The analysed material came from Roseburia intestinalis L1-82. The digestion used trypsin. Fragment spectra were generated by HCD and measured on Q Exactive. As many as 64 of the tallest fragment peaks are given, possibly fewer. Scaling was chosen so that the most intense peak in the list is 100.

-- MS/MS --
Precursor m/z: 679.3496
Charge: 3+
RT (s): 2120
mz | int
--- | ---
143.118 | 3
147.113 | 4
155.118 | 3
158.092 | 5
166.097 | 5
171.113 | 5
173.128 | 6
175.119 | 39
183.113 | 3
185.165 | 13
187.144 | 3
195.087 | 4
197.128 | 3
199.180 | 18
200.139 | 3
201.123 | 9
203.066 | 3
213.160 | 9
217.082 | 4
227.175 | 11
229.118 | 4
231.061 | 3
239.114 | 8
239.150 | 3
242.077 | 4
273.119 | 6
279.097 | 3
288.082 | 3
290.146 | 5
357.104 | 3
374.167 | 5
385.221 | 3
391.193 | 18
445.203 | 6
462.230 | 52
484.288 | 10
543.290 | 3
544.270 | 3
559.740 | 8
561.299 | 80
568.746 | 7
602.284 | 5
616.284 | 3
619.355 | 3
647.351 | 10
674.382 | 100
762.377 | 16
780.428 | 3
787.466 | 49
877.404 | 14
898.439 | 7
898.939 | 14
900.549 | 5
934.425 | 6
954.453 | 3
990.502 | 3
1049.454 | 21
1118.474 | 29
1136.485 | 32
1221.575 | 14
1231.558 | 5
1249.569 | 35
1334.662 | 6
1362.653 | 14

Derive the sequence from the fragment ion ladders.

The precursor has m/z 679.3496 and charge 3+, which gives a neutral mass of 2035.027 Da.

y series, C-terminal residue first, counted from water plus a proton (19.018):
y1 175.119: +156.101 = R
y2 290.146: +115.027 = D
y3 391.193: +101.047 = T
y4 462.230: +71.037 = A
y5 561.299: +99.069 = V
y6 674.382: +113.083 = L/I
y7 787.466: +113.084 = L/I
y8 900.549: +113.083 = L/I
Gap between the last y ion and the whole peptide (MH+): 1135.49 = an unresolved gap

b ions in order from the N-terminus, measured from a proton (1.007):
b? 385.221: +384.214 = an unresolved gap
b? 484.288: +99.067 = V
b? 647.351: +163.063 = Y
b? 762.377: +115.026 = D
b? 877.404: +115.027 = tentatively D
b? 934.425: +57.021 = G
b? 1049.454: +115.029 = D
b? 1136.485: +87.031 = S
b? 1249.569: +113.084 = L/I
b? 1362.653: +113.084 = L/I

Combined: (384.214 Da)VYD(115.027 Da)GDSLLLVATDR. These steps give only the mass of each gap. Any L could be I.

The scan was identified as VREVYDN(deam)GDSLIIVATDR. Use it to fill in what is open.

384.214 = VRE (calculated 384.212)
115.027 = N(deam) (calculated 115.027)
Calculated mass 2035.022 Da; observed 2035.027 Da.

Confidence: secure
Assigned peaks:
143.118	int. VA-CO
158.092	y1-NH3
171.113	int. VA
173.128	int. SL-CO
175.119	y1
183.113	int. SL-H2O
185.165	int. IV-CO
199.180	int. LI-CO
201.123	int. SL
203.066	int. DS
213.160	int. IV
217.082	int. TD
227.175	int. LI
229.118	int. EV
231.061	int. DN(deam)
239.150	b2-NH3
273.119	y2-NH3
279.097	int. YD
288.082	int. DN(deam)G
290.146	y2
374.167	y3-NH3
385.221	b3
391.193	y3
445.203	y4-NH3
462.230	y4
484.288	b4
543.290	y5-H2O
544.270	y5-NH3
559.740	b10-H2O++
561.299	y5
568.746	b10++
616.284	b11-H2O++
619.355	a5
647.351	b5
674.382	y6
762.377	b6
787.466	y7
877.404	b7
900.549	y8
934.425	b8
1049.454	b9
1118.474	b10-H2O
1136.485	b10
1221.575	a11
1231.558	b11-H2O
1249.569	b11
1334.662	a12
1362.653	b12